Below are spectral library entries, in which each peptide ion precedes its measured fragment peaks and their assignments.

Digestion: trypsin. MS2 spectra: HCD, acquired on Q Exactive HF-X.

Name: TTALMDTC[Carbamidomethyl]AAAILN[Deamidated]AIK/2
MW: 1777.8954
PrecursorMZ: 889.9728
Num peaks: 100
120.083 40
129.104 17 y1-H2O
130.067 12
130.088 21 y1-NH3
133.088 7
136.078 38
143.120 8
147.115 38 y1
157.136 13
159.094 42
170.062 10
175.108 9 a2
175.123 14
185.095 42 b2-H2O
185.132 13
200.145 10
201.126 10
203.106 21 b2
214.123 8 internal AAA
214.159 15
215.142 8
228.138 10
233.168 12
235.147 39
242.154 11
246.185 10
255.153 19
256.133 100 b3-H2O
260.202 20 y2
261.128 11
263.142 29
272.180 82
274.144 76 b3
283.148 7
286.180 7 internal TAL
300.177 27
300.940 49
306.136 9
322.159 13
331.240 18 y3
332.114 9
350.174 13
359.234 17 a4
387.178 8
387.229 35 b4
419.719 8
435.158 10
442.272 8
443.196 7
446.266 51 y4
461.211 10 internal LMDT
482.254 8
500.260 11 b5-H2O
559.354 44 y5
589.337 8
634.320 8
635.325 8
672.437 18 y6
679.379 7
688.431 9
695.885 12
704.390 17
743.470 25 y7
744.484 8
780.426 16
783.429 7
814.516 28 y8
834.361 8
867.452 10
872.432 10
885.563 20 y9
893.524 10
938.504 15
939.515 17
940.530 10
943.531 24
973.492 8
974.522 8
1045.591 24 y10
1046.581 13
1051.587 11
1052.545 8
1054.588 13
1058.554 10
1069.563 11
1089.503 8
1108.621 61
1109.592 58
1110.571 21
1146.636 21 y11
1160.614 9
1200.577 7
1221.673 8
1222.649 18
1261.664 43 y12
1349.670 8
1374.693 9 y13-H2O
1392.706 36 y13
1428.674 13
1429.680 14
ID confidence: near certain

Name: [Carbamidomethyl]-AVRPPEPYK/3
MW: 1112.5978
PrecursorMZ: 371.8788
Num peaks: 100
101.073 100 a1
102.057 8 Imm-E
104.055 8
110.073 8
112.089 5 Imm-R-NH3
120.083 6
127.125 18
129.057 6
129.104 58 y1-H2O
130.088 40 y1-NH3
136.078 14 Imm-Y
141.105 6
143.120 22
147.115 64 y1
155.120 62
157.111 7
157.136 14
169.100 5
170.113 6
175.122 17
183.116 15
192.625 5 b3++
200.142 38 a2
201.127 8
204.120 20 y3++
204.642 17
213.091 7
218.640 10
228.653 22
230.154 8
232.633 6
233.132 36
239.154 25
241.152 8 b4++
247.170 5
253.170 33
256.181 16
261.127 22
279.137 5
282.161 14
299.223 6
300.942 6
301.193 12
306.163 25
310.181 33 y2
317.692 8
323.223 5
324.160 7 internal PPE
339.220 20
350.217 13
350.717 17
351.219 22 internal RPP
354.197 6 b6++
356.872 7
357.232 8
365.536 6
365.698 7 y6++
367.205 7
384.242 10 b3
389.228 5
407.235 91 y3
417.200 5
418.709 6
424.274 7
434.745 14 y7-H2O++
435.201 15
436.212 8
436.273 32
443.750 94 y7++
452.270 24
455.234 5
464.258 24
472.260 12
480.264 50 internal RPPE
484.291 10
487.339 5
488.347 5
490.278 5
493.284 56 y8++
499.285 24
517.268 14
517.766 17
518.268 19 y4-H2O
520.792 9
550.238 9
551.338 12
577.317 6
579.335 36
599.320 10
603.374 7
633.334 6 y5
647.401 10
662.373 8
699.425 6
700.427 14
707.395 19 b6
712.387 7
730.387 15 y6
740.381 11
839.451 10
ID confidence: very likely